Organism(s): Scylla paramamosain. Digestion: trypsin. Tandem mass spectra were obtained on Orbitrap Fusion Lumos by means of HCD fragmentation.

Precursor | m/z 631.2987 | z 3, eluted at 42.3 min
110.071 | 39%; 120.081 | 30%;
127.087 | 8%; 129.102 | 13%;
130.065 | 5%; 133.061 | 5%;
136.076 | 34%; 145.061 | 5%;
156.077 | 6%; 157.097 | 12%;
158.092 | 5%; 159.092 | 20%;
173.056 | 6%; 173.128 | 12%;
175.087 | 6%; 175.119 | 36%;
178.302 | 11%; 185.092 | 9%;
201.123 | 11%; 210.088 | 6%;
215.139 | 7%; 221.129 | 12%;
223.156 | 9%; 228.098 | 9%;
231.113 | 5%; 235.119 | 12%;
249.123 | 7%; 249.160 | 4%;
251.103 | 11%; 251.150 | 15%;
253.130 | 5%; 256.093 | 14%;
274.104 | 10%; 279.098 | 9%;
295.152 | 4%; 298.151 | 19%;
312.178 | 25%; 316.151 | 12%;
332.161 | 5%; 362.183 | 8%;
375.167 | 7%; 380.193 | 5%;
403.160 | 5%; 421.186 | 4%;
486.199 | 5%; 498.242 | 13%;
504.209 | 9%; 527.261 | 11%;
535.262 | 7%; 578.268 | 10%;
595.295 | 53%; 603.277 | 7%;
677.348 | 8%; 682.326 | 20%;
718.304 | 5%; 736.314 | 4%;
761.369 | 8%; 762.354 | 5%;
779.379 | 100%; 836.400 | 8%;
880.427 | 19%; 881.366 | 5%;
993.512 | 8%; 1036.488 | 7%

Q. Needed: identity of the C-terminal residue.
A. Arginine, symbol R.

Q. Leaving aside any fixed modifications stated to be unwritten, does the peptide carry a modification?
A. Yes, list deamidation on N1.

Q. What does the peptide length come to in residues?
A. The peptide is 17 residues long.

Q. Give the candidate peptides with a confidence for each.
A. N[+0.9840]GTFTVDYLTPSPGEHR [near certain, 99%]

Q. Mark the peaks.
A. 110.071: imm(H), 120.081: imm(F), 136.076: imm(Y), 145.061: a2, 157.097: PS-CO internal, 158.092: y1-NH3, 173.056: b2, 173.128: TV-CO internal, 175.119: y1, 185.092: PS internal, 201.123: TV internal, 215.139: LT internal, 221.129: TF-CO internal, 231.113: TF-H2O internal, 249.123: TF internal, 251.103: DY-CO internal, 256.093: b3-H2O, 274.104: b3, 279.098: DY internal, 295.152: y2-NH3, 298.151: y5++, 312.178: y2, 316.151: TVD internal, 403.160: b4-H2O, 421.186: PGEH internal, 498.242: y4, 504.209: b5-H2O, 578.268: y5-NH3, 595.295: y5, 603.277: b6-H2O, 682.326: y6, 718.304: b7-H2O, 736.314: b7, 761.369: y7-H2O, 762.354: y7-NH3, 779.379: y7, 880.427: y8, 881.366: b8-H2O, 993.512: y9

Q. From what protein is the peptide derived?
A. Calponin-homology (CH) domain-containing protein (O3P69_012876, A0AAW0TUK1), residues 816 to 832.

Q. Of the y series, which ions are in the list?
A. y1, y2, y4, y5, y6, y7, y8 and y9.

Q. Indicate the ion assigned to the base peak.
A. The ion observed at m/z 779.379 is y7. It represents the last 7 residues (PSPGEHR), charge 1+.